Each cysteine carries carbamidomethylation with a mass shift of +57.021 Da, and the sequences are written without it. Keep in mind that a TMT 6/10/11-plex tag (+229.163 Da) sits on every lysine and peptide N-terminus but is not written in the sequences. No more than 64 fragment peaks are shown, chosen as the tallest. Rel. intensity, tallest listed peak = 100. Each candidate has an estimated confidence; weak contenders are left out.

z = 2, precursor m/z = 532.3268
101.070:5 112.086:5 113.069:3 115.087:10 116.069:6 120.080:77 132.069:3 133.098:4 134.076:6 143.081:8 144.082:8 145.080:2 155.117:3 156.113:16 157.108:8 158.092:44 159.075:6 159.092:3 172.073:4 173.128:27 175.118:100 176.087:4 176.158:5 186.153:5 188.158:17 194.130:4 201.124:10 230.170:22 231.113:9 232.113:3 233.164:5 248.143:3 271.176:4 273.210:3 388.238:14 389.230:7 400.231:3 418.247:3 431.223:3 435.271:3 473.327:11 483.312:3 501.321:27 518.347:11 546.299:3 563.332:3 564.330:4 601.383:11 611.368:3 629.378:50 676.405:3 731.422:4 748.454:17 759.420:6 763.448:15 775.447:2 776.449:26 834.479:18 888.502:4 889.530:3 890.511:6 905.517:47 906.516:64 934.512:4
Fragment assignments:
  101.070 imm Q
  112.086 imm R-NH3
  120.080 imm F
  157.108 y1-H2O+
  158.092 y1-NH3+
  173.128 internal-SL-CO
  175.118 y1+
  201.124 internal-SL
  230.170 cleaved tag
  271.176 y2-NH3+
  273.210 a1+
  388.238 b2+
  418.247 y3-NH3+
  435.271 y3+
  473.327 a3+
  483.312 b3-H2O+
  501.321 b3+
  546.299 y4-NH3+
  563.332 y4+
  601.383 a4+
  611.368 b4-H2O+
  629.378 b4+
  676.405 y5+
  748.454 a5+
  759.420 b5-NH3+
  763.448 y6+
  776.449 b5+
  889.530 b6+
Peptide candidates: {"ASLQFLR": 0.99}
PTMs: only the fixed ones; Mass error: +0.2 ppm; Matched intensity: 62%; Bonds covered: 6 of 6; Precursor neutral mass: 1062.639 Da; Stretches of unproven order: none

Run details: EVs isolated from culture medium; proteins extracted with an exosome protein kit, reduced with DTT, alkylated with iodoacetamide, trypsin digested, C18 desalted, TMT labelled, HPLC fractionated, LC-MS/MS, MaxQuant. Experimental condition: organism: Haematococcus pluvialis; material: extracellular vesicles from culture medium; treatment: high light (350 µmol/m2/s) and sodium acetate (45 mM) stress; extract: exosome protein extraction kit, tryptic peptides; method: TMT labelling, HPLC fractionation, LC-MS/MS. enzyme=trypsin.